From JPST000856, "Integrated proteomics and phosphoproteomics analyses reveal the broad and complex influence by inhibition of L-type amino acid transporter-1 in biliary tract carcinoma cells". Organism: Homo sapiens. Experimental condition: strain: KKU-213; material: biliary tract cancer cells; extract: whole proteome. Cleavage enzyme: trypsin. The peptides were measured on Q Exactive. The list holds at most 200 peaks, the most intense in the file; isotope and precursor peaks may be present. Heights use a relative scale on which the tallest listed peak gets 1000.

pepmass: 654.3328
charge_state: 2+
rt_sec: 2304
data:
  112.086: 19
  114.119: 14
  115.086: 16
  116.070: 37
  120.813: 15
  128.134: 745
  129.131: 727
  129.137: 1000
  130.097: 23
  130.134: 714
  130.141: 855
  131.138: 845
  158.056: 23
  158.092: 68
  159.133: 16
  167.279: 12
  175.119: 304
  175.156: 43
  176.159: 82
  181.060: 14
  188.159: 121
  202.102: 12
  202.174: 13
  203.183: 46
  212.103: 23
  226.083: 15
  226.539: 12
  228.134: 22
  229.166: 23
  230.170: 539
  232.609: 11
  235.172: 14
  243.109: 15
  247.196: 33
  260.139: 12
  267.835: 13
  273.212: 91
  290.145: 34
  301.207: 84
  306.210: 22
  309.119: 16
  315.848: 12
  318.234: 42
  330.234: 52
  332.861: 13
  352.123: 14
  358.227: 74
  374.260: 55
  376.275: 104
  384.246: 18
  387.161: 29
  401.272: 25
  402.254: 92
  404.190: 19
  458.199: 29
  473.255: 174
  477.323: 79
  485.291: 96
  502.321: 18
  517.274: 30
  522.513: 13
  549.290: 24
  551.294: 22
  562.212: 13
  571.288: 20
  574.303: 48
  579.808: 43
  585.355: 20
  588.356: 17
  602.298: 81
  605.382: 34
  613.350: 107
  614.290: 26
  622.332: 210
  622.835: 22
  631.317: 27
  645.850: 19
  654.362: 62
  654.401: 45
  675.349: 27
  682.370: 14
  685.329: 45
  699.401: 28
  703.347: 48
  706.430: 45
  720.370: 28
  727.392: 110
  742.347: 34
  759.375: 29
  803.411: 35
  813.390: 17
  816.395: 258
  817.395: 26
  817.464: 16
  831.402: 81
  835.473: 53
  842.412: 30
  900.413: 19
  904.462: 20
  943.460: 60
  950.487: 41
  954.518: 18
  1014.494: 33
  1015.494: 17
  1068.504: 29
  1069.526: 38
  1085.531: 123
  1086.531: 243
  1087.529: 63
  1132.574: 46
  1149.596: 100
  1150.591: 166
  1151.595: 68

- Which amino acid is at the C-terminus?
  The residue is arginine (R).

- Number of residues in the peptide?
  Residue count: 9.

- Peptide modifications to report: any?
  Yes. Mods: a TMT 6/10/11-plex tag on the N-terminus and oxidation on M3.

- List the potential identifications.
  * [+229.1629]-ATM[+15.9949]QNLNDR (prob. 99%)

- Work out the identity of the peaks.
  112.086 is imm R-NH3, 128.134 is tag reporter, 129.131 is tag reporter, 129.137 is tag reporter, 130.134 is tag reporter, 130.141 is tag reporter, 131.138 is tag reporter, 158.092 is y1-NH3+, 175.119 is y1+, 230.170 is whole tag, 273.212 is a1+, 290.145 is y2+, 301.207 is b1+, 374.260 is a2+, 384.246 is b2-H2O+, 387.161 is y3-NH3+, 402.254 is b2+, 404.190 is y3+, 485.291 is b3-CH4SO+, 517.274 is y4+, 549.290 is b3+, 613.350 is b4-CH4SO+, 614.290 is y5-NH3+, 622.332 is p-CH4SO++, 622.835 is p-CH4SO++ 13C, 631.317 is y5+, 727.392 is b5-CH4SO+, 742.347 is y6-NH3+, 759.375 is y6+, 842.412 is y7-CH4SO+, 943.460 is y8-CH4SO+, 954.518 is b7-CH4SO+
Another precursor seems to contribute: [+229.1629]-QDETQTK[+229.1629] (2+, m/z 654.36): 376.275 is y1+, 473.255 is b2+, 477.323 is y2+, 602.298 is b3+, 605.382 is y3+, 703.347 is b4+, 706.430 is y4+, 831.402 is b5+, 835.473 is y5+